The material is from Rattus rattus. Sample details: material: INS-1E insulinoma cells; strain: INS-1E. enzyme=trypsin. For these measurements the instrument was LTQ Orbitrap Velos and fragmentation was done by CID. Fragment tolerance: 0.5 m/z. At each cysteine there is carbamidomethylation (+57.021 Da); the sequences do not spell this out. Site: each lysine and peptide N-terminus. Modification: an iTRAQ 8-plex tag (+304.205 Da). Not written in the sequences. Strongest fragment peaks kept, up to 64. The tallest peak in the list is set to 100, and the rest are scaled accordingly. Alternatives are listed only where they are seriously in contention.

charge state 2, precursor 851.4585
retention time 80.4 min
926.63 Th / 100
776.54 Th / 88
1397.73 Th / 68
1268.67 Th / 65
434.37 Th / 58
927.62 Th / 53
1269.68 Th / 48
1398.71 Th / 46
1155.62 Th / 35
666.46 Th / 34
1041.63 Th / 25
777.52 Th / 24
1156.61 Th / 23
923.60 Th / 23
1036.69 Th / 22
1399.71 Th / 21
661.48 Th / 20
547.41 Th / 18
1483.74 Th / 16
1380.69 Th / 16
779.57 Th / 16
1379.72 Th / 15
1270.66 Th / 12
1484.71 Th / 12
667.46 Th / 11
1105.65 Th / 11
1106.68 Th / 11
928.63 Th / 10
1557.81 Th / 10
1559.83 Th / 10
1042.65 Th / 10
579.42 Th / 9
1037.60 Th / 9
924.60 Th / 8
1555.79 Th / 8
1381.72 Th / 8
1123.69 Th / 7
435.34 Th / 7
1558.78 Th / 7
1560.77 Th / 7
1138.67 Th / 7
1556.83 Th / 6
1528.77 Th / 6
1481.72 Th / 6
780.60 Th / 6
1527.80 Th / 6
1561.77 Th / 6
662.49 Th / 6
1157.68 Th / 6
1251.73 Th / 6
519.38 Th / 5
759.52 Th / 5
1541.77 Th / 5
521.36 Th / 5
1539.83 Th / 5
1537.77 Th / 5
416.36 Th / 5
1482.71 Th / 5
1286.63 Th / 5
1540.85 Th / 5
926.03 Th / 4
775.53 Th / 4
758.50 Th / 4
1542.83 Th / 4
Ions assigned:
mz,ion
926.63,y7
776.54,b4
1268.67,y10
434.37,b1
927.62,y7 13C
1269.68,y10 13C
1155.62,y9
666.46,y5
1041.63,y8
777.52,b4 13C
1156.61,y9 13C
923.60,b5
1036.69,b6
661.48,b3
547.41,b2
779.57,y6
667.46,y5 13C
1105.65,b7-H2O
1042.65,y8 13C
579.42,y4
1037.60,b6 13C
924.60,b5 13C
1123.69,b7
435.34,b1 13C
1138.67,y9-NH3
1528.77,b10 13C
780.60,y6 13C
1527.80,b10
662.49,b3 13C
1251.73,y10-NH3
519.38,a2
759.52,b4-NH3
521.36,y8++
416.36,y3
1286.63,b8
758.50,b4-H2O
Hits:
1. ELNDFISYLQR (confidence 99%)
Monoisotopic mass: 1700.9040 Da
Mass error: -0.9 ppm
Bonds covered: 9 of 10
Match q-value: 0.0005
Protein match: Protein disulfide-isomerase A3 (Pdia3, P11598)
Residues: 472-482
Order taken from the database: L9-Q10